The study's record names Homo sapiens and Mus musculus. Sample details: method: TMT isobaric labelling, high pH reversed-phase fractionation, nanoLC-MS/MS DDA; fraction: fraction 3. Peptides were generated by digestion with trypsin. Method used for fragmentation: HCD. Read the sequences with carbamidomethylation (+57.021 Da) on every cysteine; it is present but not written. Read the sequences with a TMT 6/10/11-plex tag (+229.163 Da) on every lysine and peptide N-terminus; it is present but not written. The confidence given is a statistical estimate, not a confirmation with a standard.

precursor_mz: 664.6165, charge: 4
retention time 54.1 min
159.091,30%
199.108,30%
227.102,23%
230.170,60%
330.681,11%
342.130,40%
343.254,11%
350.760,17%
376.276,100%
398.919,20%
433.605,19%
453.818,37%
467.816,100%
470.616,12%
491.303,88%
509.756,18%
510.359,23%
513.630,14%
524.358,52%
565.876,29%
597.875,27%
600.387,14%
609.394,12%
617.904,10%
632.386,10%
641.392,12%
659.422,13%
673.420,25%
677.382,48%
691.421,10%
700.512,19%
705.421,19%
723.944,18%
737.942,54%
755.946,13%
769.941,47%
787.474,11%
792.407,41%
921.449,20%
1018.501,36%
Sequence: IKPHLM(ox)SQEVPEDWDK
Confidence: very high
Theoretical neutral mass: 2654.4347 Da
Error: +0.8 ppm
Backbone bonds with an ion: 14 of 15
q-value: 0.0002
Source protein: Protein disulfide-isomerase (P4hb, P09103)
Residues: 353-368
Peak assignments:
159.091,30% "W immonium"
199.108,30% "int(PE-CO)"
227.102,23% "int(PE)"
230.170,60% "whole tag"
330.681,11% "y(3)-NH3(2+)"
342.130,40% "int(PED)"
343.254,11% "b(1)"
350.760,17% "b(2)(2+)"
376.276,100% "y(1)"
398.919,20% "b(6)(3+)"
433.605,19% "n/a"
453.818,37% "n/a"
467.816,100% "b(4)(2+)"
470.616,12% "b(8)(3+)"
491.303,88% "y(2)"
509.756,18% "y(6)(2+)"
510.359,23% "n/a"
513.630,14% "b(9)(3+)"
524.358,52% "b(5)(2+)"
565.876,29% "n/a"
597.875,27% "b(6)(2+)"
600.387,14% "n/a"
609.394,12% "n/a"
617.904,10% "n/a"
632.386,10% "b(7)-H2O(2+)"
641.392,12% "b(7)(2+)"
659.422,13% "n/a"
673.420,25% "n/a"
677.382,48% "y(3)"
691.421,10% "n/a"
700.512,19% "b(2)"
705.421,19% "b(8)(2+)"
723.944,18% "n/a"
737.942,54% "n/a"
755.946,13% "n/a"
769.941,47% "b(9)(2+)"
787.474,11% "n/a"
792.407,41% "y(4)"
921.449,20% "y(5)"
1018.501,36% "y(6)"